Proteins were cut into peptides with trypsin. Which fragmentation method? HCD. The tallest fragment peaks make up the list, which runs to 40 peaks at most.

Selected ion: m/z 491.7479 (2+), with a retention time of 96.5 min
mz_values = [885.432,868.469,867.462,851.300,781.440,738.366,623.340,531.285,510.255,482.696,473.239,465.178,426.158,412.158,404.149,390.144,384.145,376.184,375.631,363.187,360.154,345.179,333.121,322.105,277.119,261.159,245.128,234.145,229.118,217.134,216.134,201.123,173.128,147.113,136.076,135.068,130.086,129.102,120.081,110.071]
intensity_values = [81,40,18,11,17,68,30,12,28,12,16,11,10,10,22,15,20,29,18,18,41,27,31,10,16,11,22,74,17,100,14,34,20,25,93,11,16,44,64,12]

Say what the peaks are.
147.113 y1 +K | 234.145 y2 +S | 363.187 y3 +E | 510.255 y4 +F | 623.340 y5 +L | 738.366 y6 +D | 885.432 y7 +F | 245.128 b2 +PF | 360.154 b3 +D | 473.239 b4 +L | 129.102 y1-H2O | 130.086 y1-NH3 | 216.134 y2-H2O | 345.179 y3-H2O | 217.134 a2 | 201.123 DL-CO internal | 229.118 DL internal | 261.159 LF internal | 277.119 FE internal | 376.184 FDL internal | 120.081 imm(F)

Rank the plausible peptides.
PFDLFESK (secure)

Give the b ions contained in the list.
b2, b3 and b4.

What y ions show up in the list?
y1, y2, y3, y4, y5, y6 and y7.